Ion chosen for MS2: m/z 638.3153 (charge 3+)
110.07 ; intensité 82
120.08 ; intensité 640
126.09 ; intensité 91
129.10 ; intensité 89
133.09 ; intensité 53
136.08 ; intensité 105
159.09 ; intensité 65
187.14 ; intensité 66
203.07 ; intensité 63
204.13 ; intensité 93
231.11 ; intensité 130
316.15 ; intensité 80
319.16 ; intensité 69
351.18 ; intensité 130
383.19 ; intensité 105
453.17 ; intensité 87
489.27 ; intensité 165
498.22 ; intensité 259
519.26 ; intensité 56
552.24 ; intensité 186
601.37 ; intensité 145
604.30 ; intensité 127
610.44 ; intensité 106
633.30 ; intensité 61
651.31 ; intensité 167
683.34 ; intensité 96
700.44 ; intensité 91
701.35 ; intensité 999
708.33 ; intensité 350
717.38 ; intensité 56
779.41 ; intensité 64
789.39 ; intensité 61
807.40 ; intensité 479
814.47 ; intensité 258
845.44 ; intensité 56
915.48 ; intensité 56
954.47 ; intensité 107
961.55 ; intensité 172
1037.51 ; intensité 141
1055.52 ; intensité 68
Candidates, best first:
1) EGHEVVGVFTIPDK[+86.0004]DGK: 0.99
PTMs: malonylation on K14
Chemical formula: C84H129N21O30
Precursor mass error: +1.4 ppm
Share of listed intensity explained: 45%
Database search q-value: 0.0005
Species: Mus musculus
Interpreted peaks: 120.08 imm(F) | 807.40 b8 | 708.33 b7 | 552.24 b5 | 651.31 b6 | 1037.51 b10-H2O | 954.47 b9 | 204.13 y2 | 129.10 y1-H2O | 453.17 b4 | 110.07 imm(H) | 319.16 y3 | 1055.52 b10 | 779.41 a8 | 789.39 b8-H2O | 633.30 b6-H2O | 519.26 b10-H2O²⁺

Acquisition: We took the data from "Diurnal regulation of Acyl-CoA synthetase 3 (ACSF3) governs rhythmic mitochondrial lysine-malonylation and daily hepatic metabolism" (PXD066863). Sample from Mus musculus. The study asks how the mitochondrial enzyme ACSF3 drives daily rhythms of protein lysine malonylation and hepatic metabolism. Livers from control shRNA and Acsf3 knockdown mice were collected around the clock, spiked with a common heavy SILAC liver reference, and malonylated peptides were enriched and quantified. Liver extracts in 8 M urea with inhibitors, mixed with heavy SILAC reference, reduced, alkylated, LysC/trypsin digested, HLB desalted; anti-malonyl-lysine immunoaffinity enrichment; nanoLC C18 90-min gradient on Orbitrap Exploris 480. Conditions of this sample: material: liver; genotype: Acsf3 knockdown (sh-Acsf3); time: 21 hour; extract: anti-malonyl-lysine antibody enrichment; spike-in: heavy SILAC liver reference mix. Proteolytic enzyme: trypsin. Instrument: Orbitrap Exploris 480 (fragmentation by HCD).